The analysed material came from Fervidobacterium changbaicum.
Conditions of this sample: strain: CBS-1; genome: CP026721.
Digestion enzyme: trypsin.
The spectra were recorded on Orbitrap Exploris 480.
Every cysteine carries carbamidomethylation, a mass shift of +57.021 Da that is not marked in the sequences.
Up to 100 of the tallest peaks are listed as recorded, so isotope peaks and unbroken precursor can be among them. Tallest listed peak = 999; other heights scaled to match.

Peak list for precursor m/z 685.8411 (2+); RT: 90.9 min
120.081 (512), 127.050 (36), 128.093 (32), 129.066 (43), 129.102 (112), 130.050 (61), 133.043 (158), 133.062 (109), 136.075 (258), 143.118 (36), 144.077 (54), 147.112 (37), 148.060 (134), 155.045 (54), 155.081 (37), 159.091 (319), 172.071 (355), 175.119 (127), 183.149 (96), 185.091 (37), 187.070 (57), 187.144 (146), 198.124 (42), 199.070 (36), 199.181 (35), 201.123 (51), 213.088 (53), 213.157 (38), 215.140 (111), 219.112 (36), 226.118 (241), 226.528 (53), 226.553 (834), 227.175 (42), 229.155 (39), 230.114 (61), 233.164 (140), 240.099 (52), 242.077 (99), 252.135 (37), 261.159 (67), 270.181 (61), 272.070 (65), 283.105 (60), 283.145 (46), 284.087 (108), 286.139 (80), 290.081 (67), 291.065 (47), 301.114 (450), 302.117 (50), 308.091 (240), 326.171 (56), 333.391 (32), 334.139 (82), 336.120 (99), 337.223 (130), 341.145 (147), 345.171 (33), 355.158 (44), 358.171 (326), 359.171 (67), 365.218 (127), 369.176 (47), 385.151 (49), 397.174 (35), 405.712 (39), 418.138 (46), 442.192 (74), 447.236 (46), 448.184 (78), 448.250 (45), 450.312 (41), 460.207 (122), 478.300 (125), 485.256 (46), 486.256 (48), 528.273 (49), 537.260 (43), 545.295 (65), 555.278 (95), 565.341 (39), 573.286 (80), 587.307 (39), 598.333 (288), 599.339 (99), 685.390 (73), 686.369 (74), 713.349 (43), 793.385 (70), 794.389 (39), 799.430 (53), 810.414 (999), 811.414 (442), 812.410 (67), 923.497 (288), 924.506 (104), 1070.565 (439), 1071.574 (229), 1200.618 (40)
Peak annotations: 175.119 [y1 +R], 598.333 [y4 +LYF], 810.414 [y6 +PD], 405.712 [y6²⁺], 923.497 [y7 +L], 1070.565 [y8 +F], 172.071 [b2 +NG], 301.114 [b3 +E], 448.184 [b4 +F], 793.385 [y6-NH3], 155.045 [b2-NH3], 283.105 [b3-H2O], 284.087 [b3-NH3], 144.077 [a2], 185.091 [int PD-CO], 187.070 [int GE], 213.088 [int PD], 233.164 [int FL-CO], 261.159 [int FL], 326.171 [int LPD], 334.139 [int GEF], 120.081 [Imm-F], 136.075 [Imm-Y], 302.117 [b3 13C], 599.339 [y4 13C], 794.389 [y6-NH3 13C], 811.414 [y6 13C], 812.410 [y6 13C2], 924.506 [y7 13C], 1071.574 [y8 13C]
Sequence: NGEFLPDLYFR - high
Modified residues: none
Monoisotopic mass: 1369.6667 Da
Share of listed intensity explained: 48%
Backbone bonds with an ion: 6 of 10
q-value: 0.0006
Taxon: Fervidobacterium changbaicum
Residues the ladder does not order: N1-G2, P6-D7, L8-F10